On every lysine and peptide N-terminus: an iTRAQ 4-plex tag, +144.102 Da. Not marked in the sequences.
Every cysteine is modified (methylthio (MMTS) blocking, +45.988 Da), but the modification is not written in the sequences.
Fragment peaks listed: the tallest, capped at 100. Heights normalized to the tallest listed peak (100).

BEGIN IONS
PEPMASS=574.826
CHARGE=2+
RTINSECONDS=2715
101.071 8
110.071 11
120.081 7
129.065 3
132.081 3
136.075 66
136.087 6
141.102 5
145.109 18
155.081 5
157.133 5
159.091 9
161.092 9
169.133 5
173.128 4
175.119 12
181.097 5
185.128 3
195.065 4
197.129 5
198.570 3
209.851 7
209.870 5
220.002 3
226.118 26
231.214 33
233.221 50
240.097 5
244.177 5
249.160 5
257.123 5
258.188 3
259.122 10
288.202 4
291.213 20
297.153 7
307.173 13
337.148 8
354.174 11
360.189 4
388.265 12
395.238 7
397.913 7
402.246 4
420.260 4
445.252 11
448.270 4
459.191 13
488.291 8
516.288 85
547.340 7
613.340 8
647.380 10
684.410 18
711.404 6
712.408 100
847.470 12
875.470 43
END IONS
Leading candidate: VGSGAPVYLAA
Confidence: firm, 99%
Elemental formula: C50[13C]3H85N12[15N]O15; Monoisotopic mass: 1147.6359 Da; Matched intensity: 55%; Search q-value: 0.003; Measured neutral mass: 1147.637 Da; Specificity: one end was not made by the enzyme; Residues the ladder does not order: G2-G4
Fragment matches:
- 101.071: internal GA-CO
- 129.065: internal GA
- 136.075: Imm-Y
- 145.109: tag ion
- 157.133: internal LA-CO
- 161.092: y2
- 169.133: internal PV-CO
- 185.128: internal LA
- 197.129: internal PV
- 226.118: internal GAP
- 244.177: b1
- 360.189: internal PVY
- 445.252: b4
- 488.291: a5
- 516.288: b5
- 613.340: b6
- 684.410: a7
- 712.408: b7
- 875.470: b8

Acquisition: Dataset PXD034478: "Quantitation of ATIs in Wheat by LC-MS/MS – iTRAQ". Species listed for the study: Triticum aestivum and Triticum turgidum subsp. durum. The sample: material: wholemeal flour (grain); extract: total extractable protein (50% 1-propanol, Tris-HCl, DTT), tryptic peptides; itraq mix: control cultivar (114, 116) and ATI-silenced line (115, 117). Digestion: trypsin. Instrument = Q Exactive HF.